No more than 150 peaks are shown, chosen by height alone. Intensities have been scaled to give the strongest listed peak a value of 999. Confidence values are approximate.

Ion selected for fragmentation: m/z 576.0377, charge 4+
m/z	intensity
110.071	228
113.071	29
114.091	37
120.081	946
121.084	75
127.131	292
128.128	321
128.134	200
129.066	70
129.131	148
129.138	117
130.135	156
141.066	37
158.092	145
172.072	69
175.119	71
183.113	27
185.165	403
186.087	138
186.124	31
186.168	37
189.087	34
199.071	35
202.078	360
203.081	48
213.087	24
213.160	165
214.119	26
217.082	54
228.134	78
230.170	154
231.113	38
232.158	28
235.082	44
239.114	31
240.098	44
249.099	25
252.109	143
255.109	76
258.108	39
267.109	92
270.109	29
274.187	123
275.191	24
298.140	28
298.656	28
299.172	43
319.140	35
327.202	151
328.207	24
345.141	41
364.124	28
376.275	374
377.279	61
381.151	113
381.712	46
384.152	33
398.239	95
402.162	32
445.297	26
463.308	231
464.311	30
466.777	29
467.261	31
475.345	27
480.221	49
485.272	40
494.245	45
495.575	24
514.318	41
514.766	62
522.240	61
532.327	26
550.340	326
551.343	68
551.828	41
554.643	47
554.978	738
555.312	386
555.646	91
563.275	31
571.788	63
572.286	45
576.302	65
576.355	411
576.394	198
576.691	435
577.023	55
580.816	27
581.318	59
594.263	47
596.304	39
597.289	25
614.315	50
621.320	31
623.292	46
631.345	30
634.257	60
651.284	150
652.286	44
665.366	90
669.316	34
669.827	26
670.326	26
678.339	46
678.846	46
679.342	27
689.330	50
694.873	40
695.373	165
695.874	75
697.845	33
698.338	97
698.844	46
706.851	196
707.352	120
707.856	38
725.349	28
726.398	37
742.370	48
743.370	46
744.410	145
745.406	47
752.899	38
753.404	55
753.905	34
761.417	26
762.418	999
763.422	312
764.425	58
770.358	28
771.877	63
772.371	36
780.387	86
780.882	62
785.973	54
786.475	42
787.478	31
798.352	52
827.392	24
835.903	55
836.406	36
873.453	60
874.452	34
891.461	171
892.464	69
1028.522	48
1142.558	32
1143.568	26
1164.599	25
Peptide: VLNASEQFGNVNHEPDSSK(tmt) 99%
Modifications: a TMT 6/10/11-plex tag on K19
Calculated mass: 2300.1236 Da
Mass error: -0.8 ppm
Matched intensity: 65%
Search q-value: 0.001
Measured neutral mass: 2300.122 Da
Residues the ladder does not order: V1-L2
Ion assignments:
- 110.071: immonium H
- 120.081: immonium F
- 121.084: immonium F isotope
- 127.131: reporter
- 128.128: reporter
- 128.134: reporter
- 129.131: reporter
- 129.138: reporter
- 130.135: reporter
- 158.092: NA-CO internal
- 172.072: GN internal
- 185.165: a2
- 186.087: NA internal
- 186.124: NV-CO internal
- 186.168: a2 isotope
- 189.087: SE-CO internal
- 199.071: SE-H2O internal
- 213.087: PD internal
- 213.160: b2
- 214.119: NV internal
- 217.082: SE internal
- 228.134: LN internal
- 230.170: whole tag
- 232.158: y2²⁺
- 239.114: HE-CO internal
- 240.098: EQ-H2O internal
- 249.099: HE-H2O internal
- 252.109: NH internal
- 258.108: EQ internal
- 267.109: HE internal
- 299.172: LNA internal
- 319.140: FGN internal
- 327.202: b3
- 328.207: b3 isotope
- 345.141: SEQ internal
- 376.275: y1
- 377.279: y1 isotope
- 381.151: NHE internal
- 381.712: y5²⁺
- 398.239: b4
- 402.162: NASE internal
- 445.297: y2-H2O
- 463.308: y2
- 464.311: y2 isotope
- 467.261: b5-H2O
- 480.221: VNHE internal
- 485.272: b5
- 514.766: y7²⁺
- 532.327: y3-H2O
- 550.340: y3
- 551.343: y3 isotope
- 563.275: y13³⁺
- 571.788: y8²⁺
- 572.286: y8²⁺ isotope
- 596.304: b6-H2O
- 597.289: b6-NH3
- 614.315: b6
- 621.320: y9²⁺
- 665.366: y4
- 669.827: y10-NH3²⁺
- 670.326: y10-NH3²⁺ isotope
- 678.339: y10²⁺
- 678.846: y10²⁺ isotope
- 679.342: y10²⁺ 2nd isotope
- 697.845: y11-H2O²⁺
- 698.338: y11-NH3²⁺
- 698.844: y11-NH3²⁺ isotope
- 706.851: y11²⁺
- 707.352: y11²⁺ isotope
- 707.856: y11²⁺ 2nd isotope
- 725.349: b7-NH3
- 742.370: b7
- 743.370: b7 isotope
- 744.410: y5-H2O
- 745.406: y5-H2O isotope
- 762.418: y5
- 763.422: y5 isotope
- 764.425: y5 2nd isotope
- 770.358: b14²⁺
- 771.877: y12-NH3²⁺
- 772.371: y12-NH3²⁺ isotope
- 780.387: y12²⁺
- 835.903: y13-NH3²⁺
- 836.406: y13-NH3²⁺ isotope
- 873.453: y6-H2O
- 874.452: y6-H2O isotope
- 891.461: y6
- 892.464: y6 isotope
- 1028.522: y7
- 1142.558: y8
- 1143.568: y8 isotope

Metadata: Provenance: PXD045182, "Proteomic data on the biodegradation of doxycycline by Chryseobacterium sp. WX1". Organism(s): Chryseobacterium sp. P567. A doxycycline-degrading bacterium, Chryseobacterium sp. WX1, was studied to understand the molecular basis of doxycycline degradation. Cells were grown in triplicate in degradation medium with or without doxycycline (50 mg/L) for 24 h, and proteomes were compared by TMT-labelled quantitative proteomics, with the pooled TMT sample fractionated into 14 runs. Recorded for this sample: strain: WX1; material: cells; time: 24 h; medium: doxycycline degradation medium. Digest: trypsin. Acquisition: HCD on Orbitrap Exploris 480.